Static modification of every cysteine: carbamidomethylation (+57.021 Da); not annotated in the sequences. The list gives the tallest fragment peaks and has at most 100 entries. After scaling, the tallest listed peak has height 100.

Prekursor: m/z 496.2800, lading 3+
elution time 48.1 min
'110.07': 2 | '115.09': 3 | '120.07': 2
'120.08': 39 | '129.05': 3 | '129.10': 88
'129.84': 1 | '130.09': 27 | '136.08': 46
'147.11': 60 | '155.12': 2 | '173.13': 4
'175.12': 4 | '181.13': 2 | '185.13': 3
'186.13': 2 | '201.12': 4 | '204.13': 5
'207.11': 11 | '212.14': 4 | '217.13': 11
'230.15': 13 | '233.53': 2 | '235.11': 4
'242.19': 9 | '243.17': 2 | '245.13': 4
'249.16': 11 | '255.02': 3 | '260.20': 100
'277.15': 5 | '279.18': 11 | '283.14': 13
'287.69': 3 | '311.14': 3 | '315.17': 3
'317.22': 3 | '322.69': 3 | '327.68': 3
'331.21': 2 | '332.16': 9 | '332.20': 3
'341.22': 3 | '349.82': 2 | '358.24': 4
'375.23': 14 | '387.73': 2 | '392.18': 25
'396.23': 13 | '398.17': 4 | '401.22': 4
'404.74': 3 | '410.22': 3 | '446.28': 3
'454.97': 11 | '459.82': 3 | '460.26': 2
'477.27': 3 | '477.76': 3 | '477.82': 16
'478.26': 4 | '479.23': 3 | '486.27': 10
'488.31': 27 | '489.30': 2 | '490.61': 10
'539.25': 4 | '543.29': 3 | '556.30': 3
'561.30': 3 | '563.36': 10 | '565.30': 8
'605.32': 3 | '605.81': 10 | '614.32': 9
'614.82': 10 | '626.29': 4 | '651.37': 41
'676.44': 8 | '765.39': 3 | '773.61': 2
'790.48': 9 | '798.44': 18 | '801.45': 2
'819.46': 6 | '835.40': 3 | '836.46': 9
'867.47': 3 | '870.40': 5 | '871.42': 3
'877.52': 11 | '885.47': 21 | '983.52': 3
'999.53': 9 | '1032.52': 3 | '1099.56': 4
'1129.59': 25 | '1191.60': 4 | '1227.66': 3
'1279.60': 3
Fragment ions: {"y1 +K": 147.11, "y2 +I": 260.20, "y3 +D": 375.23, "y4 +L": 488.31, "y5 +Y": 651.37, "y6 +F": 798.44, "y7 +S": 885.47, "y9 +PF": 1129.59, "y9 2+": 565.30, "b2 +KT": 230.15, "b3 +K": 358.24, "b7": 836.46, "b8 +Y": 999.53, "b10 2+ +LD": 614.32, "y1-H2O": 129.10, "y1-NH3": 130.09, "y2-H2O": 242.19, "y2-NH3": 243.17, "y7-H2O": 867.47, "y9-H2O 2+": 556.30, "b2-H2O": 212.14, "b3-NH3": 341.22, "b7-NH3 2+": 410.22, "b10-H2O 2+": 605.32, "b10-NH3 2+": 605.81, "prec-NH3 3+": 490.61, "int FS-CO": 207.11, "int PF-CO": 217.13, "int FS": 235.11, "int PF": 245.13, "int YL-CO": 249.16, "int YL": 277.15, "int FY-CO": 283.14, "int FY": 311.14, "int PFS": 332.16, "int YLD": 392.18, "int SFY": 398.17, "int PFSF": 479.23, "imm. F": 120.08, "imm. Y": 136.08, "b10 2+ iso1": 614.82}
Peptide matches:
1) KTKPFSFYLDIK - 0.99
Formula: C73H111N15O18; Precursor error: -3.3 ppm; Backbone bonds with an ion: 9 of 11; Protein: Alanine--glyoxylate aminotransferase (AGXT, P21549); Protein's organism: Homo sapiens; Residues the ladder does not order: K1-T2, P4-F5

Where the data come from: Sample: Homo sapiens. Protein cleavage by trypsin. The technique used to fragment the peptides was HCD.